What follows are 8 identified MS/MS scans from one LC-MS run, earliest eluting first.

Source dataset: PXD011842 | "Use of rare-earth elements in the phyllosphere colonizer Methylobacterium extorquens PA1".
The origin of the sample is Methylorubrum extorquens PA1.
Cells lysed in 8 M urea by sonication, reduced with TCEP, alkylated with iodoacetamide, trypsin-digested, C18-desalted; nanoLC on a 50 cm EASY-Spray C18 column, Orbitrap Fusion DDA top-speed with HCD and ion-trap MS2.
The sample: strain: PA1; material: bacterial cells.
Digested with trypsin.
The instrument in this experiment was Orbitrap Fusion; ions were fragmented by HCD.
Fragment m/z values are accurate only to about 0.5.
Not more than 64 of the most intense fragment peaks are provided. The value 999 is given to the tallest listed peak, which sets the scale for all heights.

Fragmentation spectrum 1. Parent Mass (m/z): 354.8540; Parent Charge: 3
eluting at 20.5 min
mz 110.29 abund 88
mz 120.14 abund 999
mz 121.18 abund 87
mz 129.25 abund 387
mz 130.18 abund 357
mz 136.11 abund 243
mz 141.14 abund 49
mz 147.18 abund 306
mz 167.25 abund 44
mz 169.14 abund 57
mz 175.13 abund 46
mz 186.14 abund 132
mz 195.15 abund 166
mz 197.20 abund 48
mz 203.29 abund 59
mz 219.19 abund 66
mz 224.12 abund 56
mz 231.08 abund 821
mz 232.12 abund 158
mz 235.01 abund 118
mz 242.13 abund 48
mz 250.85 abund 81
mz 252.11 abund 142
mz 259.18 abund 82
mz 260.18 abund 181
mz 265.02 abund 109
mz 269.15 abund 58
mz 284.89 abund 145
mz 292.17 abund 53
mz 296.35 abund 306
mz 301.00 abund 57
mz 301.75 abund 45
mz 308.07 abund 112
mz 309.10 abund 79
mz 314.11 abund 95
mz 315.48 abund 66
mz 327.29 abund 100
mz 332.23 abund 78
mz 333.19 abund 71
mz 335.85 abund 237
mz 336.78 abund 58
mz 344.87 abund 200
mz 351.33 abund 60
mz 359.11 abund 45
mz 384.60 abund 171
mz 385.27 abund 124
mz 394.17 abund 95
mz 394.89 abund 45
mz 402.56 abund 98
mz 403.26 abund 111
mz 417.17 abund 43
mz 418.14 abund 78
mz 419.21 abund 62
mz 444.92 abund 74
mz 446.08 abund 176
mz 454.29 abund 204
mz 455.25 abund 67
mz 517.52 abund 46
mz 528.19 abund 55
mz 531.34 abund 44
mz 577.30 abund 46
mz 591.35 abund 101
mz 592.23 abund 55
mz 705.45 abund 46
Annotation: y1 +K (147.18) | y2 +I (260.18) | y4 +GH (454.29) | y5 +H (591.35) | y5^2 (296.35) | y6 +N (705.45) | b2 +[Gln->pyro-Glu]-QF (259.18) | y1-H2O (129.25) | a2 (231.08) | b7^2 or y7^2 (402.56) | imm. H (110.29) | imm. F (120.14)
Leading candidate: [Gln->pyro-Glu]-QFVNHGHIK [high]

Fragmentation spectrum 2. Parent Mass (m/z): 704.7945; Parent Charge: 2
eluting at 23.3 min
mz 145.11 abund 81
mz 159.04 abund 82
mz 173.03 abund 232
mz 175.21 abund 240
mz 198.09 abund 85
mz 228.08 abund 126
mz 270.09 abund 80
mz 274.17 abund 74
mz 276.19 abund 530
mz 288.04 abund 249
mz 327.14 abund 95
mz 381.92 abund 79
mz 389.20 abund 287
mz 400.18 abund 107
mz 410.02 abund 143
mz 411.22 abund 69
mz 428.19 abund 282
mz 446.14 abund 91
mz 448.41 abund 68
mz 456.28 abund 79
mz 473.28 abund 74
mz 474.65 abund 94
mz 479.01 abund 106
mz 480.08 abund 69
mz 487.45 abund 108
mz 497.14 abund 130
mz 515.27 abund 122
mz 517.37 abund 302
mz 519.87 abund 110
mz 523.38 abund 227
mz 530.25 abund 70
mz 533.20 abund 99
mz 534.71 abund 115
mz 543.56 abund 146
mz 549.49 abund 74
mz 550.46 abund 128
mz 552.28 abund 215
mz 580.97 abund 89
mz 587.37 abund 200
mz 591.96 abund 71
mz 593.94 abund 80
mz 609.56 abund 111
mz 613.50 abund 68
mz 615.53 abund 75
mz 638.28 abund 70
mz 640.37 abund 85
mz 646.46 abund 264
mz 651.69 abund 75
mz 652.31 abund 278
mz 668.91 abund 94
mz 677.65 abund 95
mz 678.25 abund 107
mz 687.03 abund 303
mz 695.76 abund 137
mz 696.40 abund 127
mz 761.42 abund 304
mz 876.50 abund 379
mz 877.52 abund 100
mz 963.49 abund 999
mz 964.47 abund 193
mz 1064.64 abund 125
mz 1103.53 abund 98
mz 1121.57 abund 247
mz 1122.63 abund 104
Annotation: y1 +R (175.21) | y2 +T (276.19) | y3 +I (389.20) | y4 +Q (517.37) | y5 +E (646.46) | y6 +D (761.42) | y7 +D (876.50) | y8 +S (963.49) | y9 +T (1064.64) | y10 +G (1121.57) | b2 +DG (173.03) | b3 +D (288.04) | b5 +GT (446.14) | b6 +S (533.20) | y8-H2O^2 (473.28) | y10-H2O (1103.53) | y12-H2O^2 (638.28) | b3-H2O (270.09) | b4-H2O (327.14) | b5-H2O (428.19) | b6-H2O (515.27) | a2 (145.11) | parent-H2O^2 (695.76) | y7 M+1 (877.52) | y8 M+1 (964.47) | y10 M+1 (1122.63)
Leading candidate: DGDGTSDDEQITR [high]

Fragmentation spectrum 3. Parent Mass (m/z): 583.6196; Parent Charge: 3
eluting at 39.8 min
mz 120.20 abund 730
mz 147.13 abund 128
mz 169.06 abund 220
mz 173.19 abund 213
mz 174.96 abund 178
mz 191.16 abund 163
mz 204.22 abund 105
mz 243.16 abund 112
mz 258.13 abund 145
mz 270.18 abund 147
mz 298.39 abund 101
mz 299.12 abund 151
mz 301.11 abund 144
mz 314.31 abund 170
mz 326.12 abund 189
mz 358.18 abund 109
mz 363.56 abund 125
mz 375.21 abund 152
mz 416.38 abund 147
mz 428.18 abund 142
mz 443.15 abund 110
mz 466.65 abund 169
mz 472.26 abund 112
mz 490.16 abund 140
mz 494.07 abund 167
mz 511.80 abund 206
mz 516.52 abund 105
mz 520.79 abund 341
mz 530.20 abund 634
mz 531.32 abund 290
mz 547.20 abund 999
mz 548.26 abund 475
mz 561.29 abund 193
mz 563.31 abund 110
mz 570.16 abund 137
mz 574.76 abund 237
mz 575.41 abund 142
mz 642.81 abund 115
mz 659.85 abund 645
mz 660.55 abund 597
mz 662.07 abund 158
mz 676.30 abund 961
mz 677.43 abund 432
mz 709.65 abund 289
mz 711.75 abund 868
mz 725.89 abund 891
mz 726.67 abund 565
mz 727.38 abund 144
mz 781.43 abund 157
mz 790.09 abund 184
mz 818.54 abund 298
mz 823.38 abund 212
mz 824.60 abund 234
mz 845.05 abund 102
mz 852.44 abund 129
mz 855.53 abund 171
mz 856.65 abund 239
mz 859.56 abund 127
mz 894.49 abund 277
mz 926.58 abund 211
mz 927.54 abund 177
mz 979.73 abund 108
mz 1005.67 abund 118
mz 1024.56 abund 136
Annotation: y1 +R (174.96) | y3 +TV (375.21) | y4 +D (490.16) | y5 +G (547.20) | y6 +E (676.30) | y7 +F (823.38) | y8 +A (894.49) | b2 +KN (243.16) | b5 +SAE (530.20) | b6^2 +P (314.31) | b8 +VE (855.53) | b8^2 (428.18) | b9 +A (926.58) | y3-NH3 (358.18) | y4-H2O (472.26) | imm. F (120.20) | b5 M+1 (531.32) | y5 M+1 (548.26) | y6 M+1 (677.43)
Leading candidate: KNSAEPVEAFEGDTVR [high]

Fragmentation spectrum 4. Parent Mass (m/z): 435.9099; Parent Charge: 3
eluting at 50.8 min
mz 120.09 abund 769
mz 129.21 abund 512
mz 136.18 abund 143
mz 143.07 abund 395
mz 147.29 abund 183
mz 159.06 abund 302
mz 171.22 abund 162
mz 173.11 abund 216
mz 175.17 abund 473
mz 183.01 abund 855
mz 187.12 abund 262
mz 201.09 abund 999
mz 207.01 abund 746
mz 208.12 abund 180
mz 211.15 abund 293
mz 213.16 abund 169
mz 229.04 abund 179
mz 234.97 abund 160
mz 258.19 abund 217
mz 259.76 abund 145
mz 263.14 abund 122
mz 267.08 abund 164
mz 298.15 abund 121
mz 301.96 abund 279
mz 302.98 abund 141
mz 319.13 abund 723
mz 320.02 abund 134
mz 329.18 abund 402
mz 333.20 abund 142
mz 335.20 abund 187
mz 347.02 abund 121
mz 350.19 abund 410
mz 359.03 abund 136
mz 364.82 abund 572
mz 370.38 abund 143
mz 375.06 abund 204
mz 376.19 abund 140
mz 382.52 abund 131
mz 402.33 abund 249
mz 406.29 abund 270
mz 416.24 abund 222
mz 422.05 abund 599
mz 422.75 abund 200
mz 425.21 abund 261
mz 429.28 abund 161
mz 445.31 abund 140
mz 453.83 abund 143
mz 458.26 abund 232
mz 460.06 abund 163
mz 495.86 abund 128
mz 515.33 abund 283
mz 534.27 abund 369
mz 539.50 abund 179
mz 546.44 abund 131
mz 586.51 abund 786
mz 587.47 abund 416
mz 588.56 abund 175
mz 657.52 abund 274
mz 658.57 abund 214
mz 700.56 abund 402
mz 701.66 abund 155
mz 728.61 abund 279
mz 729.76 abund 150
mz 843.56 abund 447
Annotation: y1 +R (175.17) | y3 +VK (402.33) | y4 +I (515.33) | y5 +A (586.51) | y6 +A (657.52) | y6^2 (329.18) | y7 +A (728.61) | y7^2 (364.82) | y8 +D (843.56) | y9^2 +F (495.86) | y10^2 +S (539.50) | b2-H2O (211.15) | b3-H2O (298.15) | b4-H2O (445.31) | a2 (201.09) | imm. F (120.09) | y7 M+1 (729.76)
Leading candidate: EVSFDAAAIVKR [high]

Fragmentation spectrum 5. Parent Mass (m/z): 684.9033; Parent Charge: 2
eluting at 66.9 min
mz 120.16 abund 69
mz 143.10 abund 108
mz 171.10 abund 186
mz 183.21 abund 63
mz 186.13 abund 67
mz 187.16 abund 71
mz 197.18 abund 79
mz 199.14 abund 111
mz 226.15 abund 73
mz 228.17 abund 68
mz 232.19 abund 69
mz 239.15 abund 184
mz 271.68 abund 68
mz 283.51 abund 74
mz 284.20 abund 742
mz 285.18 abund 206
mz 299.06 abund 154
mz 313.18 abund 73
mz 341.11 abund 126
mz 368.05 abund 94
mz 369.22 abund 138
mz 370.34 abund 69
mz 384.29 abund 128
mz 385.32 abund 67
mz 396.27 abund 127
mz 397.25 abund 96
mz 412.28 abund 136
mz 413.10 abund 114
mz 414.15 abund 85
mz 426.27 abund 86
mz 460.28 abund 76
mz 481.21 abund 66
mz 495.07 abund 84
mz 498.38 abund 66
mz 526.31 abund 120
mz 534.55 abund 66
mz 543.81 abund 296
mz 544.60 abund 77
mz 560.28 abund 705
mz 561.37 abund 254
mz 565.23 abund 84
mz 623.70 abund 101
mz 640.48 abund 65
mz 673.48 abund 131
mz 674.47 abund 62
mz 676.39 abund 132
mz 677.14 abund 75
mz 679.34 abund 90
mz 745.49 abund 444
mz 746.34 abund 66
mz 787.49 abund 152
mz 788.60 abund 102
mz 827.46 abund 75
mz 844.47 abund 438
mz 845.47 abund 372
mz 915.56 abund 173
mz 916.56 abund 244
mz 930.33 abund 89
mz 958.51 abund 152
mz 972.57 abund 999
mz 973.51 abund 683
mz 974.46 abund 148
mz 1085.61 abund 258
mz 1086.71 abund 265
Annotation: y2 +GR (232.19) | y6 (560.28) | y7 +I (673.48) | y8 +N (787.49) | y9 +G (844.47) | y10 +A (915.56) | y11 +G (972.57) | y12 +I (1085.61) | b2 +IG (171.10) | b3 +I (284.20) | b4 +I (397.25) | y9-NH3 (827.46) | b8-NH3 (679.34) | a2 (143.10) | a4 (369.22) | a5 (426.27) | y6 M+1 (561.37) | y7 M+1 (674.47) | y11 M+1 (973.51)
Leading candidate: IGIIGAGNIGGTLGR [high]

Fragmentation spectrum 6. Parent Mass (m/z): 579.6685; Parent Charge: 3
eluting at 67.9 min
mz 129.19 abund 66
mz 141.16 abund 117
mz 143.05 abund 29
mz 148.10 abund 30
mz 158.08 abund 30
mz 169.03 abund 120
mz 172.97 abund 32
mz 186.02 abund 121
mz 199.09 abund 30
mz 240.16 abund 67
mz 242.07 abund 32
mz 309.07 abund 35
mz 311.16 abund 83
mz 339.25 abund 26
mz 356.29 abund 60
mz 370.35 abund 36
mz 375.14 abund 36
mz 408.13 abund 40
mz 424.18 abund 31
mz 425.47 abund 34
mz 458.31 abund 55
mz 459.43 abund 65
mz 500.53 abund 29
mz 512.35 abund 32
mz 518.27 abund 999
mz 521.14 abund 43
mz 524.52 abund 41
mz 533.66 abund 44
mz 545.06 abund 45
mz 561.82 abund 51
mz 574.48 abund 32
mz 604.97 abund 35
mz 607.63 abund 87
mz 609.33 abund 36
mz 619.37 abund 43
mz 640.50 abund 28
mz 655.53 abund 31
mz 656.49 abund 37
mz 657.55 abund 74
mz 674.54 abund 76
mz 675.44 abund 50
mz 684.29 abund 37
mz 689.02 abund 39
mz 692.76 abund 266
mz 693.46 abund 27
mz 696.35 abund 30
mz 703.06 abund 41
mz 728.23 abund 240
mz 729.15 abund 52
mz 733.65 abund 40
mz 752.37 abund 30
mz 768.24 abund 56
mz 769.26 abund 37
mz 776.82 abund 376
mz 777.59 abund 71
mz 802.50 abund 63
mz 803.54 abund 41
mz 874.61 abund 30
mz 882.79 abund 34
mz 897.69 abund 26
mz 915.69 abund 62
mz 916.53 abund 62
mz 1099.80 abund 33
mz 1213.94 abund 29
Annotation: y1 +E (148.10) | y6 (674.54) | y7 +K (802.50) | y8 +L (915.69) | y8^2 (458.31) | y10 +AL (1099.80) | y11 +N (1213.94) | y11^2 (607.63) | y13^2 +AV (692.76) | y14^2 +A (728.23) | y15^2 +P (776.82) | y15^3 (518.27) | b2 +AN (186.02) | b5 +PAA (425.47) | b2-NH3 (169.03) | a2 (158.08) | y7 M+1 (803.54)
Leading candidate: ANPAAVNALLKDKLGIE [high]

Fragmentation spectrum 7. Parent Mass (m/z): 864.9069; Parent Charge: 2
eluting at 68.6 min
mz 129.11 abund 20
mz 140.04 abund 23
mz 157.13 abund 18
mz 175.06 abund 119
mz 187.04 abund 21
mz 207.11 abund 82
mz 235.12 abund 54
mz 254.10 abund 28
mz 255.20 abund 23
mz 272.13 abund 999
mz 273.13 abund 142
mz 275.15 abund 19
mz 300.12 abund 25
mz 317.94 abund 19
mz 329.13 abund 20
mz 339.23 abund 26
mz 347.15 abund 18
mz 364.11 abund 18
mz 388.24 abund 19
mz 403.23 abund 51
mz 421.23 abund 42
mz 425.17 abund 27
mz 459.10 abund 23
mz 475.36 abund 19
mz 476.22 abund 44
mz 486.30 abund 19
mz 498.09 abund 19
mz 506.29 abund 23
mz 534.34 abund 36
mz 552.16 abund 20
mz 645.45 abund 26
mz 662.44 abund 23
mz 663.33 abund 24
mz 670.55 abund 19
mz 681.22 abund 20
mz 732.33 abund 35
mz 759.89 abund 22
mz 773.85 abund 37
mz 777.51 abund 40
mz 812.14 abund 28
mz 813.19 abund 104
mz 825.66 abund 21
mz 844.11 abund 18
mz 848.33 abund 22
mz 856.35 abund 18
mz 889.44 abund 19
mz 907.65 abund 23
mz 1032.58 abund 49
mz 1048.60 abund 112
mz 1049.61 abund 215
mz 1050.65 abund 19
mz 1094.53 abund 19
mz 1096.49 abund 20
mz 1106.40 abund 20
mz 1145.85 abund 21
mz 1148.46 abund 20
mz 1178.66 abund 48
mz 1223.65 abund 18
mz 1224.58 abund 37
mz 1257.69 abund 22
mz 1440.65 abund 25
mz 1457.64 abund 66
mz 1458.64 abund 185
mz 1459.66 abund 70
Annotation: y1 +R (175.06) | y2 +P (272.13) | y5 +FKD (662.44) | y8^2 +AAF (476.22) | y9 +P (1048.60) | b2 +SF (235.12) | b3 +E (364.11) | b4 +G (421.23) | b6 +ME (681.22) | b13 (1457.64) | y1-H2O (157.13) | y2-H2O (254.10) | y5-NH3 (645.45) | b4-H2O (403.23) | b5-H2O (534.34) | b6-H2O (663.33) | b10-H2O (1049.61) | b13-NH3 (1440.65) | a2 (207.11) | b10-H2O M+1 (1050.65)
Leading candidate: SFEGMEPAAFFKDPR [high]

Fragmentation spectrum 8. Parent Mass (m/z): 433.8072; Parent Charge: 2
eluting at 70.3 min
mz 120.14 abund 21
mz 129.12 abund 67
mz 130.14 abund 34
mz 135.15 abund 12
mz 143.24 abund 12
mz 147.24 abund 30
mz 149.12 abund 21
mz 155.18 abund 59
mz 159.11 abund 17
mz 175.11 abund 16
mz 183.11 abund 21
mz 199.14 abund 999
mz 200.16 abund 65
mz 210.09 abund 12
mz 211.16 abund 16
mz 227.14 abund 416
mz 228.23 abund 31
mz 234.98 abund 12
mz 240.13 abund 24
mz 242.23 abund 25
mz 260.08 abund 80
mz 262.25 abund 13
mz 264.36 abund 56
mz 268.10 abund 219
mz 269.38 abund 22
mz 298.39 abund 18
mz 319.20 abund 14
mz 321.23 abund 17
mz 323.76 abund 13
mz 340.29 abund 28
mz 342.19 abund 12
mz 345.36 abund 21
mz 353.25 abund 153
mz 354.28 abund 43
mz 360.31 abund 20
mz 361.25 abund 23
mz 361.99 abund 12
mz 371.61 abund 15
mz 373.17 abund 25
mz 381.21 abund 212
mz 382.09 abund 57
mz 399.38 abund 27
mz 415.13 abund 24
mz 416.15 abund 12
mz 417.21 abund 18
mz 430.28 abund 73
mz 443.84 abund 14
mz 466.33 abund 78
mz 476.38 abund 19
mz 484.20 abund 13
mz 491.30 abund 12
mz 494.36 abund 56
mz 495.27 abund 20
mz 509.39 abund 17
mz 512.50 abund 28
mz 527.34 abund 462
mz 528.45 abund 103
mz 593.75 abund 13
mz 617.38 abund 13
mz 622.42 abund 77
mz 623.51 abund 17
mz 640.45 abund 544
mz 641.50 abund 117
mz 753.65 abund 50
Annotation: y1 +K (147.24) | y2 +I (260.08) | y3 +L (373.17) | y4 +G (430.28) | y5 +P (527.34) | y5^2 (264.36) | y6 +L (640.45) | y7 +I (753.65) | b2 +LI (227.14) | b3 +L (340.29) | b5 +PG (494.36) | y1-H2O (129.12) | y2-H2O (242.23) | y6-H2O (622.42) | a2 (199.14) | a5 (466.33) | b5 M+1 (495.27) | y5 M+1 (528.45) | y6 M+1 (641.50)
Leading candidate: LILPGLIK [high]